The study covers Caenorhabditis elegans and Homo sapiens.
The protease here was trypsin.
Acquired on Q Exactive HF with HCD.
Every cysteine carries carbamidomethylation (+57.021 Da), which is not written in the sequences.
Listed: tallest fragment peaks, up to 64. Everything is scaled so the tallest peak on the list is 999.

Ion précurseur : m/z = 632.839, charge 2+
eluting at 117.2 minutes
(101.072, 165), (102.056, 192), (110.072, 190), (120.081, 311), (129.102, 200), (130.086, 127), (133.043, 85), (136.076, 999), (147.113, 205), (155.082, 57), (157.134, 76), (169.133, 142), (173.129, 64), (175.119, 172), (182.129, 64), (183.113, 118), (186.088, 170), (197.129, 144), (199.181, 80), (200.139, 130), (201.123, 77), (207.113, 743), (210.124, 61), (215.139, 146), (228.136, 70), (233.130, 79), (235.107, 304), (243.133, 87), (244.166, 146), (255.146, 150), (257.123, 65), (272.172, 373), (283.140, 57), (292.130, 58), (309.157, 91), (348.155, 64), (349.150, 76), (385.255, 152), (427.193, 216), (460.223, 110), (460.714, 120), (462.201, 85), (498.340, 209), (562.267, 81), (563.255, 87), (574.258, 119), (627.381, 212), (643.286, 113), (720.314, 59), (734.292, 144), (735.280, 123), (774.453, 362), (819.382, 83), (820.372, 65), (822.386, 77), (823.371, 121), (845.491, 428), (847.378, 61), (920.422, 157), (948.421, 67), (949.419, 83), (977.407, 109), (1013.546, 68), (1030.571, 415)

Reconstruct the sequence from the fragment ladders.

Precursor neutral mass is 1263.663 Da (m/z 632.839, charge state 2+).

For the y series, read from the C-terminus and start from water plus a proton (19.018):
y1 175.119: +156.101 = R
y2 272.172: +97.053 = P
y3 385.255: +113.083 = L/I
y4 498.340: +113.085 = L/I
y5 627.381: +129.041 = E
y6 774.453: +147.072 = F
y7 845.491: +71.038 = A
y9 1030.571: +185.080 = a gap that fits A + N, or G + Q (order open)
Remainder from the last y ion to MH+: 234.10 = a gap that fits A + Y, or F + S, or H + P (order open)

b series read N-terminus first; origin at a proton (1.007):
b2 235.107: +234.100 = a gap that fits A + Y, or F + S, or H + P (order open)
b3 292.130: +57.023 = G

b 292.130 plus y 845.491 differs from the neutral mass plus two protons by 128.06 = Q

So far the sequence reads <234.100>GQAFELLPR, with masses in place of the unread parts. Mass does not tell L from I, so L stands for either.

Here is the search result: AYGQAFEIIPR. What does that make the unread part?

- AY: calculated 234.100, observed 234.100
Its calculated mass is 1263.661 Da, and the precursor gives 1263.663.

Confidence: 99%
Peak labels:
136.076,imm(Y)
207.113,a2
845.491,y7
1030.571,y9
272.172,y2
774.453,y6
120.081,imm(F)
235.107,b2
627.381,y5
498.340,y4
102.056,imm(E)
175.119,y1
186.088,int(GQ)
101.072,imm(Q)
385.255,y3
255.146,y2-NH3
215.139,int(EI-CO)
243.133,int(EI)
349.150,int(YGQ)
1013.546,y9-NH3
257.123,int(GQA)
348.155,int(AFE)
292.130,b3